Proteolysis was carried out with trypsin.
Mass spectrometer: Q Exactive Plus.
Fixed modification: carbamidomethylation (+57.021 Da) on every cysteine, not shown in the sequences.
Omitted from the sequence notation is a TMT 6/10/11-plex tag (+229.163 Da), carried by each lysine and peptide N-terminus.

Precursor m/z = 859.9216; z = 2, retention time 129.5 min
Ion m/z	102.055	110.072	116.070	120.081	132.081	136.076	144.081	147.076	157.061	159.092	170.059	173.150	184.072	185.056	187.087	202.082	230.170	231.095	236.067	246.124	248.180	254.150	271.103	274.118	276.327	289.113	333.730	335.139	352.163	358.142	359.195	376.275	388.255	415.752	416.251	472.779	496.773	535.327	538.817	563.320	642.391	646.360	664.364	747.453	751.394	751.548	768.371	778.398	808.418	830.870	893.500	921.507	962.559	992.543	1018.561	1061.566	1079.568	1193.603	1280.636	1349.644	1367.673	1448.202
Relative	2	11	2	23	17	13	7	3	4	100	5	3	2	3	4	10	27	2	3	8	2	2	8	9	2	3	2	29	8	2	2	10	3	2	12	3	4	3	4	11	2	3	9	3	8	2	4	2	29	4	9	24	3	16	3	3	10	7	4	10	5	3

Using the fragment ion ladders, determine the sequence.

A precursor at m/z 859.9216 with charge 2+ means a neutral mass of 1717.829 Da.

Beginning at a proton (1.007), read the b ions from the N-terminus:
b1 416.251: +415.244 = W with the terminal +229.16
b2 563.320: +147.069 = F
b3 664.364: +101.044 = T
b4 751.394: +87.030 = S
b5 808.418: +57.024 = G
b6 921.507: +113.089 = L/I
b7 992.543: +71.036 = A
b8 1079.568: +87.025 = S
b9 1193.603: +114.035 = N
b10 1280.636: +87.033 = S
b11 1367.673: +87.037 = S
Gap between the last b ion and the whole peptide (MH+, less water): 333.15 = a gap consistent with F + W

These steps get as far as WFTSGLASNSS[333.15 Da], leaving the gaps open. L = Leu or Ile.

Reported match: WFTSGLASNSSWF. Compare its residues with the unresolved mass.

333.15 Da is WF, whose residues add up to 333.148.
Calculated mass 1717.830 Da; observed 1717.829 Da.

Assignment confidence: 0.99
Annotated peaks:
| m/z | ion |
|---|---|
| 352.163 | y2 +WF |
| 416.251 | b1 +W |
| 563.320 | b2 +F |
| 664.364 | b3 +T |
| 751.394 | b4 +S |
| 808.418 | b5 +G |
| 921.507 | b6 +L |
| 992.543 | b7 +A |
| 1079.568 | b8 +S |
| 1193.603 | b9 +N |
| 1280.636 | b10 +S |
| 1367.673 | b11 +S |
| 646.360 | b3-H2O |
| 1061.566 | b8-H2O |
| 1349.644 | b11-H2O |
| 388.255 | a1 |
| 535.327 | a2 |
| 893.500 | a6 |
| 184.072 | internal-SN-H2O |
| 202.082 | internal-SN |
| 246.124 | internal-SW-CO |
| 271.103 | internal-SNS-H2O |
| 274.118 | internal-SW |
| 289.113 | internal-SNS |
| 120.081 | imm. F |
| 159.092 | imm. W |
| 230.170 | whole tag |